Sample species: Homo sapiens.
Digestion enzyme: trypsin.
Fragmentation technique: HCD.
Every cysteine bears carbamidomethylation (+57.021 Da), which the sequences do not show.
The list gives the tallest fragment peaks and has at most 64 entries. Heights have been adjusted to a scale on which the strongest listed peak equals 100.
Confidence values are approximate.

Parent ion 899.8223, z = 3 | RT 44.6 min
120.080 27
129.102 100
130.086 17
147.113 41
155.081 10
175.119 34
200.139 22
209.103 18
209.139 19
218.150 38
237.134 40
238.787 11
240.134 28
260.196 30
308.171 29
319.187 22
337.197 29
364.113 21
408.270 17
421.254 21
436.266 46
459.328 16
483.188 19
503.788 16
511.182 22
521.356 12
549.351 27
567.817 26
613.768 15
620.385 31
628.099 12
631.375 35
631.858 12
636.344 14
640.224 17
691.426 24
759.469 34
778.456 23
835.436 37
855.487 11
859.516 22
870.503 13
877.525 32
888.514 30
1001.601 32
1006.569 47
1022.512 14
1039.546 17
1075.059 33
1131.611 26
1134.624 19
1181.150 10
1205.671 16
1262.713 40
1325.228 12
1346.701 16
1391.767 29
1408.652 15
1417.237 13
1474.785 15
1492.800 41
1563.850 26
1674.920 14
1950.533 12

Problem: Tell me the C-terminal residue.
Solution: It is lysine (K).

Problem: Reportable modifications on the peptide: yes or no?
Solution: Negative.

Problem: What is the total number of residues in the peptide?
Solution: It has 25 residues.

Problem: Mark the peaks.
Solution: 147.11 y1+ +K; 218.15 y2+ +A; 459.33 y4+ +KI; 631.38 y6+ +GD; 759.47 y7+ +K; 888.51 y8+ +E; 1001.60 y9+ +L; 1262.71 y11+ +NF; 631.86 y11++; 1391.77 y12+ +E; 1492.80 y13+ +T; 1563.85 y14+ +A; 1039.55 y19++; 1075.06 y20++ +A; 1131.61 y21++ +L; 200.14 b2+ +KA; 337.20 b3+ +H; 436.27 b4+ +V; 549.35 b5+ +L; 620.39 b6+ +A; 691.43 b7+ +A; 778.46 b8+ +S; 877.53 b9+ +V; 1006.57 b10+ +E; 503.79 b10++; 1134.62 b11+ +Q; 567.82 b11++; 1205.67 b12+ +A; 129.10 y1-H2O+; 130.09 y1-NH3+; 870.50 y8-H2O+; 1474.79 y13-H2O+; 319.19 b3-H2O+; 859.52 b9-H2O+; 408.27 a4+; 521.36 a5+; 209.10 int AH; 209.14 int HV-CO; 237.13 int HV; 308.17 int AHV; 421.25 int AHVL; 120.08 imm(F)

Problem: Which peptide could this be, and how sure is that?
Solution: KAHVLAASVEQATENFLEKGDKIAK
Estimated confidence: confident, 99%